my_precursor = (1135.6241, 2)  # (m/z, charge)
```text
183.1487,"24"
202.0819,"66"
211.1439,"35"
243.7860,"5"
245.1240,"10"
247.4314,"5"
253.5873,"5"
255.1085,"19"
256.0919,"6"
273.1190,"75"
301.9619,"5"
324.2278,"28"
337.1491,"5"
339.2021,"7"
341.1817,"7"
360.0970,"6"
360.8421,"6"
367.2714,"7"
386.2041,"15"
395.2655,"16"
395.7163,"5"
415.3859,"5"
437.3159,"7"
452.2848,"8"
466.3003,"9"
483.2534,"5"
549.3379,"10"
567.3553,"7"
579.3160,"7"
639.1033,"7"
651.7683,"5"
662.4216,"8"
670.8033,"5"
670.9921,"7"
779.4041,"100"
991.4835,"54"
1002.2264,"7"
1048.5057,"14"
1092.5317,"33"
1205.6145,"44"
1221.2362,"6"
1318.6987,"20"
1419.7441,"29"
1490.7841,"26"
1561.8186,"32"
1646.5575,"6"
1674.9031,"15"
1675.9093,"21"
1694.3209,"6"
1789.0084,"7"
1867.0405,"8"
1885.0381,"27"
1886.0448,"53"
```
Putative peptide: NSALPIIAATLLTPDGTFAIDR
How sure: 99%
Not ruled out: n/a
Elemental formula: C102H168N26O32 | Theoretical neutral mass: 2269.2318 Da | Bond coverage: 13 of 21 | Taxon: Chlorobaculum tepidum | Residues whose order the peaks leave open: N1-S2, P14-D15, G16-R22
Fragment annotation:
- 779.4041: y(7)
- 991.4835: y(9)
- 1092.5317: y(10)
- 1205.6145: y(11)
- 1318.6987: y(12)
- 1419.7441: y(13)
- 1490.7841: y(14)
- 1561.8186: y(15)
- 1674.9031: y(16)
- 1885.0381: y(18)
- 202.0819: b(2)
- 273.1190: b(3)
- 386.2041: b(4)
- 483.2534: b(5)
- 1867.0405: y(18)-H2O
- 255.1085: b(3)-H2O
- 256.0919: b(3)-NH3
- 579.3160: b(6)-NH3
- 245.1240: a(3)
- 183.1487: internal LP-CO
- 211.1439: internal LP
- 324.2278: internal LPI
- 395.2655: internal ALPI
- 466.3003: internal PIIAA
- 1675.9093: y(16) isotope
- 1886.0448: y(18) isotope

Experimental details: The sample was taken from Chlorobaculum tepidum TLS. Label-free proteomics of the green sulfur bacterium Chlorobaculum tepidum at different metabolic states: sulfur production (10 h), start (20 h) and end (40 h) of sulfur consumption after incubation. Whole cell lysates and purified extracellular sulfur globules were analysed. Recorded for this sample: material: whole cell lysate; time: 20 hours post incubation. Enzymatic digestion was performed using trypsin. Fragmentation method: HCD.